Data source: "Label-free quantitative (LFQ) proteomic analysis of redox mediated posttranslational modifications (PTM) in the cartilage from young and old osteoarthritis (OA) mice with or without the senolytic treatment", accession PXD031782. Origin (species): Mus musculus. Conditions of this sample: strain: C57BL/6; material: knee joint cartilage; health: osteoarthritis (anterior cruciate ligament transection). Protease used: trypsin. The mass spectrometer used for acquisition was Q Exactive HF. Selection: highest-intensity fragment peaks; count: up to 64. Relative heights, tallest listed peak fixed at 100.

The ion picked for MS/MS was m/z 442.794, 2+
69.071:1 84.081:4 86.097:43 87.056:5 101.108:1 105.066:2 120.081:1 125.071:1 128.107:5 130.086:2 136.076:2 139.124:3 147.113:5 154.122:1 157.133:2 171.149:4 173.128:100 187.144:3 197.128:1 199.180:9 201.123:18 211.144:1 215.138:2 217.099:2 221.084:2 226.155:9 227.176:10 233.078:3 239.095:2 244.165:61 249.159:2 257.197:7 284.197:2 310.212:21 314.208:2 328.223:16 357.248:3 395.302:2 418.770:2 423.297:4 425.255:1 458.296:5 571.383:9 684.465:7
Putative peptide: SIILTIPK [0.99]
Mods: none; Calculated mass: 883.5743 Da; Intensity explained: 86%; Organism: Mus musculus; Precursor neutral mass: 883.573 Da; Order not fixed by the main ion series: S1-I2
Peaks accounted for:
69.071 1 ?
84.081 4 imm(K-NH3)
86.097 43 imm(L/I)
87.056 5 ?
101.108 1 imm(K)
105.066 2 ?
120.081 1 ?
125.071 1 ?
128.107 5 ?
130.086 2 y1-NH3
136.076 2 ?
139.124 3 ?
147.113 5 y1
154.122 1 ?
157.133 2 ?
171.149 4 ?
173.128 100 a2
187.144 3 internal-LT-CO
197.128 1 internal-LT-H2O
199.180 9 internal-II-CO
201.123 18 b2
211.144 1 internal-IP
215.138 2 internal-LT
217.099 2 ?
221.084 2 ?
226.155 9 y2-H2O
227.176 10 internal-II
233.078 3 ?
239.095 2 ?
244.165 61 y2
249.159 2 ?
257.197 7 ?
284.197 2 ?
310.212 21 internal-ILT-H2O
314.208 2 b3
328.223 16 internal-ILT
357.248 3 y3
395.302 2 ?
418.770 2 ?
423.297 4 ?
425.255 1 ?
458.296 5 y4
571.383 9 y5
684.465 7 y6